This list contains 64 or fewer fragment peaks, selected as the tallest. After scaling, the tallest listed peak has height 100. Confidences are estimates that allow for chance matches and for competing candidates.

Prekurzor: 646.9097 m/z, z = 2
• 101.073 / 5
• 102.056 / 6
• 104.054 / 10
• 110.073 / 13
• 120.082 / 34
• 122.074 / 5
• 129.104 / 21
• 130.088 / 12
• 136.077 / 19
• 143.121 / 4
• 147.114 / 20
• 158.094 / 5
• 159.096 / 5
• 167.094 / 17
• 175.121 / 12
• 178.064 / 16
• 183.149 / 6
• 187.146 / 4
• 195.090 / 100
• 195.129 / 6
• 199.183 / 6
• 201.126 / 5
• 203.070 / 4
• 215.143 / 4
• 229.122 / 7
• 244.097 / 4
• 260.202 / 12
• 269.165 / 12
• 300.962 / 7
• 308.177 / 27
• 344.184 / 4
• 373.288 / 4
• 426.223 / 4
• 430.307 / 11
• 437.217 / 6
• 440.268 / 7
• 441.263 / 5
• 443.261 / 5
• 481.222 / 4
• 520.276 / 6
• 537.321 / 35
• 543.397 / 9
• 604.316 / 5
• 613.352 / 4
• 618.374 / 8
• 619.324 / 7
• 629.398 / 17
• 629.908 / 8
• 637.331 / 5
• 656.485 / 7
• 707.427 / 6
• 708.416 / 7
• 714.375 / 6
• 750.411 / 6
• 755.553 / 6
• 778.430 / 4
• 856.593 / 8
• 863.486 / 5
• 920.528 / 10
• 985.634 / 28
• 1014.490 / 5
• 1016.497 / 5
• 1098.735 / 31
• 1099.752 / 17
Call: GHLETVILGLLK
Match probability: 99%
Modifications: none
Molecular formula: C60H105N15O16
Calculated monoisotopic mass: 1291.7864 Da
Bonds covered: 10 of 11
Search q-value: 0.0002
Observed mass: 1291.805 Da
Residues the ladder does not order: G1-H2
Annotation:
m/z 102.056: Imm-E
m/z 110.073: Imm-H
m/z 129.104: y1-18
m/z 130.088: y1-17
m/z 147.114: y1
m/z 167.094: a2
m/z 195.090: b2
m/z 201.126: internal-TV
m/z 260.202: y2
m/z 308.177: b3
m/z 344.184: internal-LET
m/z 373.288: y3
m/z 430.307: y4
m/z 437.217: b4
m/z 543.397: y5
m/z 619.324: b6-18
m/z 637.331: b6
m/z 656.485: y6
m/z 750.411: b7
m/z 755.553: y7
m/z 856.593: y8
m/z 863.486: b8
m/z 920.528: b9
m/z 985.634: y9
m/z 1098.735: y10

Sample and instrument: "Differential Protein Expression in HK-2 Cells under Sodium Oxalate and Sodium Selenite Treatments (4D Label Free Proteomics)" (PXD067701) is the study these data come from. Sampled organism(s): Homo sapiens. Sample details: strain: HK-2; material: cells. The peptides come from proteins digested with trypsin. Acquired on Q Exactive with HCD.